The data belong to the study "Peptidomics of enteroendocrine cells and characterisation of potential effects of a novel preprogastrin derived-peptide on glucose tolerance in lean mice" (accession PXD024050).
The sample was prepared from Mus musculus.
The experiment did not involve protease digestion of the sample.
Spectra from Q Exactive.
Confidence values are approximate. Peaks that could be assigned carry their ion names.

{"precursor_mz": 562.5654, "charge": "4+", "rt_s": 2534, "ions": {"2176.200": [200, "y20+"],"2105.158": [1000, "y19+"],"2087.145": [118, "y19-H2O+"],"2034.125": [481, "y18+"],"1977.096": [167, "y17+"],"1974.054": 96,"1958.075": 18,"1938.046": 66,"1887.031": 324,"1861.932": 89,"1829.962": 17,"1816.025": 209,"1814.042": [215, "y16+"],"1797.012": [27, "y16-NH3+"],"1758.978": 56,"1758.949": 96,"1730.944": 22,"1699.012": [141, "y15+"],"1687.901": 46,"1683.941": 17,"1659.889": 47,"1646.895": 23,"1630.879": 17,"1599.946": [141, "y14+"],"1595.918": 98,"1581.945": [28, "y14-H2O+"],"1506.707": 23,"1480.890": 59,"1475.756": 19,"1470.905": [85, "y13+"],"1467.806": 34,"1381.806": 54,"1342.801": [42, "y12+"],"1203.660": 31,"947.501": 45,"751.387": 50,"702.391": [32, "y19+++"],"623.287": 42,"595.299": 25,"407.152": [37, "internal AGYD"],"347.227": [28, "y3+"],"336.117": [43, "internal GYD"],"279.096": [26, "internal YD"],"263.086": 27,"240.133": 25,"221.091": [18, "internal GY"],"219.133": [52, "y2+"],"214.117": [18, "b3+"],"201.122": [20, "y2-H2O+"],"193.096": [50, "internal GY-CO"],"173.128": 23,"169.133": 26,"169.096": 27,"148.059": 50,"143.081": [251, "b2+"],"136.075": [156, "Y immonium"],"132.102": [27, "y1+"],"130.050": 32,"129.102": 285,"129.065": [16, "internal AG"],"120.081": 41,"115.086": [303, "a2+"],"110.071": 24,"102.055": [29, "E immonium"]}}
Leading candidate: AAAGYDVEKNNSRIKLGLKSL [99%]
PTMs: none
Elemental formula: C98H167N29O31
Calculated monoisotopic mass: 2246.2383 Da
Cleavages seen: 12 of 20
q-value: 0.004
Residues whose order the peaks leave open: N10-L18